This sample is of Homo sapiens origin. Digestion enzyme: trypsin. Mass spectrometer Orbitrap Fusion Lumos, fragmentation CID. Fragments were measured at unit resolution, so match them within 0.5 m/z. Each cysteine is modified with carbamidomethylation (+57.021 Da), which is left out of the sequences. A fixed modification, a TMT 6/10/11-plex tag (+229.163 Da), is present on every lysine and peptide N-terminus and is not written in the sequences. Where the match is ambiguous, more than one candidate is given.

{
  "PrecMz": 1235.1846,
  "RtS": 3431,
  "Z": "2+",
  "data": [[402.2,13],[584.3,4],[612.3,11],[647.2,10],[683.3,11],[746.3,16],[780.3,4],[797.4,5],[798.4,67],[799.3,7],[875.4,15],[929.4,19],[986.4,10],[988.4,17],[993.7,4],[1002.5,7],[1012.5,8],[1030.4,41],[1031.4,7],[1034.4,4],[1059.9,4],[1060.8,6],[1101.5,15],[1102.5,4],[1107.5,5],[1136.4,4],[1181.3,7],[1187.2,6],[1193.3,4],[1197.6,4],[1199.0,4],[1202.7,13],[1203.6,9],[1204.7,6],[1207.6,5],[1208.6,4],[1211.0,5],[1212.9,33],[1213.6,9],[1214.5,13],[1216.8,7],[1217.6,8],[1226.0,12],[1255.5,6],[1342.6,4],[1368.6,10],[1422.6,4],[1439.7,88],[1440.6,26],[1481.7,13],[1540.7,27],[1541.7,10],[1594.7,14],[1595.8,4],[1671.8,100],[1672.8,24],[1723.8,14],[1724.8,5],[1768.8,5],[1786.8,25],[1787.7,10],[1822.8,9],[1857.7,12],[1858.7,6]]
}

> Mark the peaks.
647.2 y6; 746.3 y7; 875.4 y8; 988.4 y9; 1101.5 y10; 1214.5 y11; 1342.6 y12; 1439.7 y13; 1540.7 y14; 1671.8 y15; 1786.8 y16; 986.4 y18^2; 1034.4 y19^2; 402.2 b2; 612.3 b4; 683.3 b5; 798.4 b6; 929.4 b7; 1030.4 b8; 1255.5 b10; 1368.6 b11; 1481.7 b12; 1594.7 b13; 1723.8 b14; 1822.8 b15; 1197.6 y11-NH3; 1422.6 y13-NH3; 1768.8 y16-H2O; 780.3 b6-H2O; 1012.5 b8-H2O; 584.3 a4; 1002.5 a8; 1226.0 p-H2O^2; 799.3 b6 M+1; 1031.4 b8 M+1; 1102.5 y10 M+1; 1440.6 y13 M+1; 1541.7 y14 M+1; 1595.8 b13 M+1; 1672.8 y15 M+1; 1724.8 b14 M+1; 1787.7 y16 M+1

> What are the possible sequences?
  ATPLADMTPQLLLEVSQGLSR: 99%